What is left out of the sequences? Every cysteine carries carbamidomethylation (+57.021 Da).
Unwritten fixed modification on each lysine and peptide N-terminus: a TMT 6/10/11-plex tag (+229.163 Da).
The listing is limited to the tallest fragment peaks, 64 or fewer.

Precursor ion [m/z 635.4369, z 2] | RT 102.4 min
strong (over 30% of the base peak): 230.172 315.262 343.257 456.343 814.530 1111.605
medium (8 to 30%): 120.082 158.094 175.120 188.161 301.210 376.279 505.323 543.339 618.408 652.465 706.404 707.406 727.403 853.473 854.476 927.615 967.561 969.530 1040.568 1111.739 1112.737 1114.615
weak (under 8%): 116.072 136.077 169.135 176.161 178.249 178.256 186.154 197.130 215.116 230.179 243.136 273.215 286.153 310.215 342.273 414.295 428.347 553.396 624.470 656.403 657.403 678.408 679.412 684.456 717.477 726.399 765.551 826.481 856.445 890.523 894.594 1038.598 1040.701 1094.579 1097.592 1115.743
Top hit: ILPVLEK, probability 0.99
Chemical formula: C55[13C]8H110N10[15N]2O14
Calculated monoisotopic mass: 1268.8474 Da
Mass error: +9.4 ppm
Bond coverage: 6 of 6
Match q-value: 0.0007
Neutral mass: 1268.859 Da
Order not fixed by the main ion series: none
Annotated peaks:
| m/z | ion |
|---|---|
| 376.279 | y1 |
| 505.323 | y2 |
| 618.408 | y3 |
| 717.477 | y4 |
| 814.530 | y5 |
| 927.615 | y6 |
| 343.257 | b1 |
| 456.343 | b2 |
| 553.396 | b3 |
| 652.465 | b4 |
| 765.551 | b5 |
| 894.594 | b6 |
| 315.262 | a1 |
| 428.347 | a2 |
| 624.470 | a4 |
| 310.215 | internal LPV |
| 230.172 | cleaved tag |

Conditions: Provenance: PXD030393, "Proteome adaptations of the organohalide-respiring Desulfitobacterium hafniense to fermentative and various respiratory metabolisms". Biological source: Desulfitobacterium hafniense DCB-2. The sample: strain: DCB-2; material: cells; extract: OFF-Gel peptide fraction; fraction: 07. Digestion of the proteins employed trypsin. Run on Orbitrap Fusion Lumos, fragmented with HCD.